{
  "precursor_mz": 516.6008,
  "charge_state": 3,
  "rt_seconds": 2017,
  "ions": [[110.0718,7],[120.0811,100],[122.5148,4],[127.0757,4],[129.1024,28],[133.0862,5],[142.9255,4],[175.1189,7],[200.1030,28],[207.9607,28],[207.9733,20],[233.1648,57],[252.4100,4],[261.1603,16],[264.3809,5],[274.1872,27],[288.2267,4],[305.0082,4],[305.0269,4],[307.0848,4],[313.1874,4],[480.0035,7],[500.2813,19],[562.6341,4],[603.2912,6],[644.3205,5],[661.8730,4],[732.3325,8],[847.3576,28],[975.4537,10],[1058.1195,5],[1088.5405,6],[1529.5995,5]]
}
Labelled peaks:
- Imm-F, 120.0811
- y1, 175.1189
- internal-AQ, 200.1030
- a2, 233.1648
- b2, 261.1603
- y2, 274.1872
- internal-LAQ, 313.1874
- y4, 500.2813
- y5, 603.2912
- y11++, 644.3205
- y6, 732.3325
- y7, 847.3576
- y8, 975.4537
- y9, 1088.5405
Proposed peptide: FLAQLKDECPEVR [0.99]
Modified residues: none
Elemental formula: C68H110N18O21S
Precursor error: -0.5 ppm
Intensity explained: 68%
Bond coverage: 9 of 12
Order not shown by the fragments: F1-L2, A3-Q4, P10-E11

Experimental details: The sample under study is from Mus musculus. The study identifies protein targets of sphingosine-like anti-cancer compounds (SH-BC-893, FTY720, sphingosine), finding the PP2A scaffold PPP2R1A and several importins. This run belongs to the crosslinking experiments: recombinant PPP2R1A was UV-crosslinked to the photoactivatable probe 893-diazirine and digested with trypsin to map the crosslinked residues. Digest: trypsin. Acquisition details: instrument Q Exactive HF, fragmentation HCD.